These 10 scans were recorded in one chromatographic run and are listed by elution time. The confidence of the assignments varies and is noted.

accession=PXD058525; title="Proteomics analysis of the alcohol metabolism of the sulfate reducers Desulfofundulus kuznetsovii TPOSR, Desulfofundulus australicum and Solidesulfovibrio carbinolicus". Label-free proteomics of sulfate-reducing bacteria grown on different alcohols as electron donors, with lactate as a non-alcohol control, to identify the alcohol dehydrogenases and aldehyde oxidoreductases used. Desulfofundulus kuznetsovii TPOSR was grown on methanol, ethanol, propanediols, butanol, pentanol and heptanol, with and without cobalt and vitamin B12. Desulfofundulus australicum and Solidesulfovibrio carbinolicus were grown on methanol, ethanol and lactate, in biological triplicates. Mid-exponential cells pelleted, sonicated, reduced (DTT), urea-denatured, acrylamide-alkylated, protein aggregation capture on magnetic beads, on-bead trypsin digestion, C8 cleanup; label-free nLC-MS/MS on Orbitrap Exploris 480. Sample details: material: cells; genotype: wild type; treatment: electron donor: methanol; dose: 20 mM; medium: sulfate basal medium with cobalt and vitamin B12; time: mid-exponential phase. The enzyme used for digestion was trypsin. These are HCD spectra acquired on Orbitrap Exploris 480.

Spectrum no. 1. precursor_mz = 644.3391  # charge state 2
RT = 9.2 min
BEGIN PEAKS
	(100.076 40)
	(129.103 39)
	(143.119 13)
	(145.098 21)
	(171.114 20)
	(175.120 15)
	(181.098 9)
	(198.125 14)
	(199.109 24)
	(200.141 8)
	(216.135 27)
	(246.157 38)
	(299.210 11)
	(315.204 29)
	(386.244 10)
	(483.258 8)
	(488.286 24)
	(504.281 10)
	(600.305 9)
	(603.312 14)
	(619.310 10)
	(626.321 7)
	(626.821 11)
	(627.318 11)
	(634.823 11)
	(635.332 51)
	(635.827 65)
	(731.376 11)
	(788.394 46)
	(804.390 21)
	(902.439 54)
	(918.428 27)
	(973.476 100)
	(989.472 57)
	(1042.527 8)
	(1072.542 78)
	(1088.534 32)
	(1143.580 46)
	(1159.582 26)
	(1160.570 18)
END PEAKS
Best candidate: not identified

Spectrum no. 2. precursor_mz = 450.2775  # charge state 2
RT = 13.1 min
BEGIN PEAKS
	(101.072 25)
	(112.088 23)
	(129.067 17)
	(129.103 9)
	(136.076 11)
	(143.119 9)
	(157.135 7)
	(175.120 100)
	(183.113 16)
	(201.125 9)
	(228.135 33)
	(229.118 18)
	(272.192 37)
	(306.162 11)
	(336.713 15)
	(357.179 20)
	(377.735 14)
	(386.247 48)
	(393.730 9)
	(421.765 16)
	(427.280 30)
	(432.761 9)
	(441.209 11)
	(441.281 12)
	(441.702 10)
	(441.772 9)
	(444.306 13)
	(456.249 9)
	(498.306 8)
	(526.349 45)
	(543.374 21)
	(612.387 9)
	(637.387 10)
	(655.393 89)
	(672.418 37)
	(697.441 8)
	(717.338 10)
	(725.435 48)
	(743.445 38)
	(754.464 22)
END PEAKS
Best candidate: GAVEVLRR [highly likely]
Mass error: +6.2 ppm; Explained intensity: 79%
Identified fragments: a2 (101.07), R-NH3 immonium (112.09), b2 (129.07), y1 (175.12), internal-VE-CO (201.13), b3 (228.14), internal-VE (229.12), y4++ (272.19), y5++ (336.71), b4 (357.18), y6-NH3++ (377.74), y6++ (386.25), y7++ (421.77), y3-NH3 (427.28), y3 (444.31), b5 (456.25), internal-EVLR (498.31), y4-NH3 (526.35), y4 (543.37), y5-NH3 (655.39), y5 (672.42), a7 (697.44), b7 (725.44), y6-NH3 (754.46)

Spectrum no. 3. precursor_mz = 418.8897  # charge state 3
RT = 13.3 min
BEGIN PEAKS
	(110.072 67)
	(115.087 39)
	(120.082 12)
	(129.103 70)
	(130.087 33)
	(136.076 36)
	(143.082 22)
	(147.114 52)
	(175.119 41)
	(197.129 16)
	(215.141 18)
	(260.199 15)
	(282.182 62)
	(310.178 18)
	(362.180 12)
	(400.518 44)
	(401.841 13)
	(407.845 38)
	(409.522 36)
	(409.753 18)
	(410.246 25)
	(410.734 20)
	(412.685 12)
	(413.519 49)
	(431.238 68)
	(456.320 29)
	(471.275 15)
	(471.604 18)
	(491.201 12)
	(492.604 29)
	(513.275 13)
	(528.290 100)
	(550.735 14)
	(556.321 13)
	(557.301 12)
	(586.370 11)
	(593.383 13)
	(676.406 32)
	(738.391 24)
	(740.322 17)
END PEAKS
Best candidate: AASPDHPVVAYK [highly likely]
Mass error: +5.4 ppm; Explained intensity: 32%
Identified fragments: H immonium (110.07), a2 (115.09), y1-H2O (129.10), y1-NH3 (130.09), Y immonium (136.08), b2 (143.08), y1 (147.11), y2 (310.18), y9++ (513.28), y6 (676.41)

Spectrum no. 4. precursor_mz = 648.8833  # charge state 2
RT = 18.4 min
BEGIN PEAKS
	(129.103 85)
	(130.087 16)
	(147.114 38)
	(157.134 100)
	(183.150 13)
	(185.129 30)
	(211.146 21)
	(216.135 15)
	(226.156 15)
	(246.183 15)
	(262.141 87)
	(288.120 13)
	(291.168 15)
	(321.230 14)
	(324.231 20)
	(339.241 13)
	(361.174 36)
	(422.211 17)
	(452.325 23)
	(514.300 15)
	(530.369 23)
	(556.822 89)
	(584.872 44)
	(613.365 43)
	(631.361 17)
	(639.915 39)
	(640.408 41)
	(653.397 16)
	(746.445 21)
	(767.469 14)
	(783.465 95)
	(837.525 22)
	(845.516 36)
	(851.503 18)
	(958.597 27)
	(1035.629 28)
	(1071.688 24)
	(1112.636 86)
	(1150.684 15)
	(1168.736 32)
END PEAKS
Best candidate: KIVDALGPGAVEK [about even]
Identified fragments: y1-H2O (129.10), y1-NH3 (130.09), y1 (147.11), b3-NH3 (324.23), b6 (640.41), b9 (851.50)

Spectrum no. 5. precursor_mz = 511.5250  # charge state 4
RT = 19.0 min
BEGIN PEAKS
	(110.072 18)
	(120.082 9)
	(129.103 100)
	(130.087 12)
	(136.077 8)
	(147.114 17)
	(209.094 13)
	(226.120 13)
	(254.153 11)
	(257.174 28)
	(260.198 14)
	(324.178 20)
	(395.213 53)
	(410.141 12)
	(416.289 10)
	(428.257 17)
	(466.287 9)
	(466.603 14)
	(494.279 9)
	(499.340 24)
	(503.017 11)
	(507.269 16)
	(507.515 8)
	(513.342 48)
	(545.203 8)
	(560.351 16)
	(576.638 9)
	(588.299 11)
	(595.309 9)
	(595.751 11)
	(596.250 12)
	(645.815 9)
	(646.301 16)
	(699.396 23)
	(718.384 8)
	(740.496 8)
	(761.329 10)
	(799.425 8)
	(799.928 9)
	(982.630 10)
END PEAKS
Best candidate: no reliable match

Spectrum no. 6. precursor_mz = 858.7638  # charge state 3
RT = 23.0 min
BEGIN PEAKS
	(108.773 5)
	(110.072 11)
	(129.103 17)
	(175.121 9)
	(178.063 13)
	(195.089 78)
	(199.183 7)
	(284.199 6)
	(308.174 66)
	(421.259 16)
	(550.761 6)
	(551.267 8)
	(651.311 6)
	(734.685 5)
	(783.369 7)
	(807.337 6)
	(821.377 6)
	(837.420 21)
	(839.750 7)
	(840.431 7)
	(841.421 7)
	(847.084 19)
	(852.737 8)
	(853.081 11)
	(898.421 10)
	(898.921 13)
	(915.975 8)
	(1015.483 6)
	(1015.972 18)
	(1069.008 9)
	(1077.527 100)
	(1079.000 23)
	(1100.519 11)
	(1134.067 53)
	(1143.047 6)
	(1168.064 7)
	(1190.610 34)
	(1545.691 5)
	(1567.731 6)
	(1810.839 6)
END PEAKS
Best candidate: none found

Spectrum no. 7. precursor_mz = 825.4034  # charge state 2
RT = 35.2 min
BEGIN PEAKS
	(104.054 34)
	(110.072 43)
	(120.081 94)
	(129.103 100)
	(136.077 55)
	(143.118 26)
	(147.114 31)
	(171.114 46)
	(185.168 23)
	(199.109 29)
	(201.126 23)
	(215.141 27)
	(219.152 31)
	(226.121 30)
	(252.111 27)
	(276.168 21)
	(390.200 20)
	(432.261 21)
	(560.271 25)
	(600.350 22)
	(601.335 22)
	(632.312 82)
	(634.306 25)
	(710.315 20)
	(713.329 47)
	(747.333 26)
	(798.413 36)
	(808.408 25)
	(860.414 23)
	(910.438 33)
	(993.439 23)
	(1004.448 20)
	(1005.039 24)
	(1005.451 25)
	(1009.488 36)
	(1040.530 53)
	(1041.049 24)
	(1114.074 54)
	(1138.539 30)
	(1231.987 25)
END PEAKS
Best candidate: unassigned

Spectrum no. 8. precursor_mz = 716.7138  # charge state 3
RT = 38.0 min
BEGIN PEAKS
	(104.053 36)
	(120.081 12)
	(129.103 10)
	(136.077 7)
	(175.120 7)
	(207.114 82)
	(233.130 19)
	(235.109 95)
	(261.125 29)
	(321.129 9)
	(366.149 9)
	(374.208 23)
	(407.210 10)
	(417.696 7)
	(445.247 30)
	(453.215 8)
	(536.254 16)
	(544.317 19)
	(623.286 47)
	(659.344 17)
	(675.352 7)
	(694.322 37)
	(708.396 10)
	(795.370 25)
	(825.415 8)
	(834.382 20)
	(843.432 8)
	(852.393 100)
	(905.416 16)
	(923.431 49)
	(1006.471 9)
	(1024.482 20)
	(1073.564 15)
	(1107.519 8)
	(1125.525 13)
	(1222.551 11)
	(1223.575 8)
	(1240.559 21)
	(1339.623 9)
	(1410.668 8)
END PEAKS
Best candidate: VTLLFDLDASPSLTDADKAR [about even]
Identified fragments: F immonium (120.08), y1 (175.12), y8++ (445.25), y6 (675.35), y10 (1073.56)
Further peaks fit a co-eluting peptide: SFMPYLAVNTTAGTASEMTR, charge 3, m/z 716.68; its peaks: b2 (235.11), b3 (366.15), y3 (407.21), y5 (623.29), y6 (694.32), y7 (795.37), y8 (852.39), y9 (923.43), y11 (1125.53)

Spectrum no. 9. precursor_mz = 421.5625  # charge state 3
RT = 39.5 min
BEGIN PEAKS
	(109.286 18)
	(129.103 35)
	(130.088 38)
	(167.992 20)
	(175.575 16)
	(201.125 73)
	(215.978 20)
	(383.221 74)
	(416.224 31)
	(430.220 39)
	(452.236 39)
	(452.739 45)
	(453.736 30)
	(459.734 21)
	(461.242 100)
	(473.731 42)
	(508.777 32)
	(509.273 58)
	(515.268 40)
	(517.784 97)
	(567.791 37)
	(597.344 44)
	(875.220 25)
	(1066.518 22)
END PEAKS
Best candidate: no confident match

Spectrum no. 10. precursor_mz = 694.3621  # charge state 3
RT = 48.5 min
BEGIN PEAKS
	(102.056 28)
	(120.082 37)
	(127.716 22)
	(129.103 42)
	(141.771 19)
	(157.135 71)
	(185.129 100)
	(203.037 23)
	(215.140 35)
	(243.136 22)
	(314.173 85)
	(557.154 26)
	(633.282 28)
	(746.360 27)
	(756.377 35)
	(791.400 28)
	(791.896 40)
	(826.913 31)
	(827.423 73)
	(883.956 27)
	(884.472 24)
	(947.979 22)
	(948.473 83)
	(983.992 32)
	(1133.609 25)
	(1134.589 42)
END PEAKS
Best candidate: not identified